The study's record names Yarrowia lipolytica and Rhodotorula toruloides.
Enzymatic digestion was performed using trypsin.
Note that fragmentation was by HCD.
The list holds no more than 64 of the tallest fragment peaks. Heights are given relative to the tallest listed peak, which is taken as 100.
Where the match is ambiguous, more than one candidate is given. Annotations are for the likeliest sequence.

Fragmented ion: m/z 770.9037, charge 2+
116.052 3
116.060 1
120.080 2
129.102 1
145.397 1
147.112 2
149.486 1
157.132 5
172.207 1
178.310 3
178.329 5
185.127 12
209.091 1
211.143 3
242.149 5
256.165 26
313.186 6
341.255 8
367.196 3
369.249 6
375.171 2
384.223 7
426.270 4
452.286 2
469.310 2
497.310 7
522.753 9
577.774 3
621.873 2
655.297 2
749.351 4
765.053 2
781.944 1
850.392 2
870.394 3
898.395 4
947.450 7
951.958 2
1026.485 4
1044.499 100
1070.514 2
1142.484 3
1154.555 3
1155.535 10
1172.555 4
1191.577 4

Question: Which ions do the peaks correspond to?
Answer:
y1-H2O: 129.102
y1: 147.112
a2: 157.132
b2: 185.127
LQ internal: 242.149
b3: 256.165
ALQ internal: 313.186
a4: 341.255
b4: 369.249
AALQ internal: 384.223
a5: 469.310
b5: 497.310
y9(2+): 522.753
y10-H2O(2+): 577.774
PPTTEE internal: 655.297
y6: 749.351
y7: 850.392
y8: 947.450
y9-H2O: 1026.485
y9: 1044.499
y10-H2O: 1154.555
y10-NH3: 1155.535
y10: 1172.555
b12-NH3: 1191.577

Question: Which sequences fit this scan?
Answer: LAALQPPTTEEGWK (confidence 99%)

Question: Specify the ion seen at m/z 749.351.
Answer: The peak at m/z 749.351 is the ion y6, which here means the last 6 residues (TEEGWK), charge 1+.

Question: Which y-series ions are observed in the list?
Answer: y1, y6, y7, y8, y9 and y10.

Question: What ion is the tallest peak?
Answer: m/z: 1044.499 | Ion: y9 | Description: the last 9 residues (PPTTEEGWK), charge 1+

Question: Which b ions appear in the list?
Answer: b2, b3, b4 and b5.